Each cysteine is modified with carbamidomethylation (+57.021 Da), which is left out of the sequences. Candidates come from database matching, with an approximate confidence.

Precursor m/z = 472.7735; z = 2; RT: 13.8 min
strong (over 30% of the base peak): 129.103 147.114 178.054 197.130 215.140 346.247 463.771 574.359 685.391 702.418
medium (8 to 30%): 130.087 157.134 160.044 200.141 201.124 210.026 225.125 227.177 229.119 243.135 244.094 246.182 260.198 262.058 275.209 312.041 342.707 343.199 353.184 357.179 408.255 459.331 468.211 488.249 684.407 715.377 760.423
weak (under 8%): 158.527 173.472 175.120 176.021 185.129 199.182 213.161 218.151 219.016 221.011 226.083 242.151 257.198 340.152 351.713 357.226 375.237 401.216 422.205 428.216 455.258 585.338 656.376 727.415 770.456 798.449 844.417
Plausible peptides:
  ELQDIAKK (99%)
Formula: C41H73N11O14
Calculated mass: 943.5338 Da
Error: -1.5 ppm
Protein: Transcription termination factor Rho (rho, Q1PUV0)
Taxon: Kuenenia stuttgartiensis
Measured neutral mass: 943.532 Da
Explained peaks:
| m/z | ion |
|---|---|
| 147.114 | y1 +K |
| 275.209 | y2 +K |
| 346.247 | y3 +A |
| 459.331 | y4 +I |
| 574.359 | y5 +D |
| 702.418 | y6 +Q |
| 351.713 | y6²⁺ |
| 408.255 | y7²⁺ +L |
| 243.135 | b2 +EL |
| 129.103 | y1-H2O |
| 130.087 | y1-NH3 |
| 257.198 | y2-H2O |
| 684.407 | y6-H2O |
| 685.391 | y6-NH3 |
| 342.707 | y6-H2O²⁺ |
| 225.125 | b2-H2O |
| 353.184 | b3-H2O |
| 468.211 | b4-H2O |
| 215.140 | a2 |
| 343.199 | a3 |
| 463.771 | prec-H2O²⁺ |
| 157.134 | internal IA-CO |
| 185.129 | internal IA |
| 200.141 | internal AK |
| 201.124 | internal DI-CO |
| 229.119 | internal DI |
| 242.151 | internal LQ |
| 244.094 | internal QD |
| 357.179 | internal LQD |
| 428.216 | internal QDIA |

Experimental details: Sample from Candidatus Kuenenia stuttgartensis. Recorded for this sample: run type: fraction series; strain: CSTR1; material: cell extract; extract: size exclusion fraction F17 (0.5 mL); fraction: F17. Digestion enzyme: trypsin. Fragmentation: HCD; instrument: Orbitrap Fusion.